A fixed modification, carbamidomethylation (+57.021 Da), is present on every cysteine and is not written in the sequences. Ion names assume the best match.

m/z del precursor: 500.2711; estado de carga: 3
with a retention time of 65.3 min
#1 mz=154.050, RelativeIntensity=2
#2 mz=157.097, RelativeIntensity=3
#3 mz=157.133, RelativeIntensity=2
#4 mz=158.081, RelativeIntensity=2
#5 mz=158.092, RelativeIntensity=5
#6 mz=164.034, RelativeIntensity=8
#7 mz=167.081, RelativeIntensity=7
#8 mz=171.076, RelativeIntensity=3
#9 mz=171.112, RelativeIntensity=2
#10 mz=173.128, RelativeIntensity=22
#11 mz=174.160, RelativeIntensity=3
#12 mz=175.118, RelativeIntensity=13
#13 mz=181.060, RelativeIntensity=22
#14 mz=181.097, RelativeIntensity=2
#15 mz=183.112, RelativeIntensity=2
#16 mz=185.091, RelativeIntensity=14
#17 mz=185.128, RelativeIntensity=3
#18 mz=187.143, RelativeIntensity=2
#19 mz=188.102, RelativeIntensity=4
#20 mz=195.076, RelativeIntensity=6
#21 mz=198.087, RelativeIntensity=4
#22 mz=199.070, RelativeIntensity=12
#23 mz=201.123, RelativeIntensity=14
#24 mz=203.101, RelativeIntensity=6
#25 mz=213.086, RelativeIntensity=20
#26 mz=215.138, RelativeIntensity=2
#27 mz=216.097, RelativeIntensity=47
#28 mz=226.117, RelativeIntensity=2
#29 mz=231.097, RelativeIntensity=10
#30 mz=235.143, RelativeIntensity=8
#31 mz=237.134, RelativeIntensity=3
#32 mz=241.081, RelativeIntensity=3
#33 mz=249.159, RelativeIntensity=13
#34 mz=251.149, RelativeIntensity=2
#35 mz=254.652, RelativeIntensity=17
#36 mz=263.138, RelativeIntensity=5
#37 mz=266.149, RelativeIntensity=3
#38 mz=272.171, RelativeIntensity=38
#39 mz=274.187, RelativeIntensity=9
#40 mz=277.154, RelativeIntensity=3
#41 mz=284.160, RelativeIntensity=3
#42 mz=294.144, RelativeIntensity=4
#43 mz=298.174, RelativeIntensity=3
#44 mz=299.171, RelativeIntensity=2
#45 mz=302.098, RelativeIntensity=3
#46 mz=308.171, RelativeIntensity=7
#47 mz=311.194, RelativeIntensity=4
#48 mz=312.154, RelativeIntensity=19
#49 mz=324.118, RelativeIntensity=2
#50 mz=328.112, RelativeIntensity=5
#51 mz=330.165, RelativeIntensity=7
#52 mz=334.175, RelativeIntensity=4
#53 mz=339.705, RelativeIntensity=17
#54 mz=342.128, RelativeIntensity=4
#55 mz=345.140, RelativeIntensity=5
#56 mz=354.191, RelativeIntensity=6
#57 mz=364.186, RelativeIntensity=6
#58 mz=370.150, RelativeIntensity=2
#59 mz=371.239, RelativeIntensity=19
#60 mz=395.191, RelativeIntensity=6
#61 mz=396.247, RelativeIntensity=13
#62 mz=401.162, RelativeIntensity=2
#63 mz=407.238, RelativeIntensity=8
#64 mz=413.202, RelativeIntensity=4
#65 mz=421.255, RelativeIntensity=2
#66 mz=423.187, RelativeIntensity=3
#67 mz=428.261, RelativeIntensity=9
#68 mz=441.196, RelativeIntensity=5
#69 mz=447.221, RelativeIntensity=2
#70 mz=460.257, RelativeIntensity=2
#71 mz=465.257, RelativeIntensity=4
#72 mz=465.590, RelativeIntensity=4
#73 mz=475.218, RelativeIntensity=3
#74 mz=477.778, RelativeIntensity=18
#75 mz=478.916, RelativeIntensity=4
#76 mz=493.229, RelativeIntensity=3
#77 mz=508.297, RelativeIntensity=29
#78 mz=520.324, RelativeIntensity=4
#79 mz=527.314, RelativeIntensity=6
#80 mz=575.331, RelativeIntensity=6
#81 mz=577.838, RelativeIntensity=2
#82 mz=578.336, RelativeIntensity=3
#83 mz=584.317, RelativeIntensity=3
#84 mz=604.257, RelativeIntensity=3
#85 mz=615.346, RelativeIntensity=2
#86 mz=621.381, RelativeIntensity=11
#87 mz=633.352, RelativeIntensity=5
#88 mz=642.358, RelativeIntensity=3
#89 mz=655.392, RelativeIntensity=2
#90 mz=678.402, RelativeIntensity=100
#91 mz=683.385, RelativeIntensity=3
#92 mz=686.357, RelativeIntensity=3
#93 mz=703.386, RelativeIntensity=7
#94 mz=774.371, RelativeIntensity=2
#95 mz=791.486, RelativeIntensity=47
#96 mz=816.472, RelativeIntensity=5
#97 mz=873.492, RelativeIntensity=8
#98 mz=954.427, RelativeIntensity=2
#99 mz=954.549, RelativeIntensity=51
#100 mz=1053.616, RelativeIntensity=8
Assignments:
* 175.118 = y1
* 272.171 = y2
* 371.239 = y3
* 508.297 = y4
* 254.652 = y4 2+
* 621.381 = y5
* 311.194 = y5 2+
* 678.402 = y6
* 339.705 = y6 2+
* 791.486 = y7
* 396.247 = y7 2+
* 954.549 = y8
* 477.778 = y8 2+
* 1053.616 = y9
* 527.314 = y9 2+
* 577.838 = y10 2+
* 642.358 = y11 2+
* 216.097 = b2
* 345.140 = b3
* 158.092 = y1-NH3
* 633.352 = y11-H2O 2+
* 198.087 = b2-H2O
* 199.070 = b2-NH3
* 328.112 = b3-NH3
* 188.102 = a2
* 171.112 = internal IG
* 173.128 = internal TV-CO
* 183.112 = internal TV-H2O
* 201.123 = internal TV
* 203.101 = internal ET-CO
* 213.086 = internal ET-H2O
* 231.097 = internal ET
* 235.143 = internal VY-CO
* 237.134 = internal HV
* 249.159 = internal YI-CO
* 251.149 = internal LH
* 263.138 = internal VY
* 277.154 = internal YI
* 308.171 = internal GLH
* 312.154 = internal ETV-H2O
* 330.165 = internal ETV
* 334.175 = internal YIG
* 364.186 = internal TVY
* 407.238 = internal GLHV
* 421.255 = internal IGLH
* 493.229 = internal ETVY
Proposed peptides:
1. SQETVYIGLHVPR: near certain, 99%
Molecular formula: C67H107N19O20 | Calculated mass: 1497.7940 Da | Precursor error: -1.7 ppm | Matched intensity: 74% | Bond coverage: 11 of 12 | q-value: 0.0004 | Protein match: Anion exchange protein (Q8I8G6) | Residues whose order the peaks leave open: S1-Q2

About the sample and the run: Species listed for the study: Homo sapiens and Doryteuthis pealeii. Proteolysis: trypsin. Spectra were acquired by HCD fragmentation; the instrument was Orbitrap Exploris 480.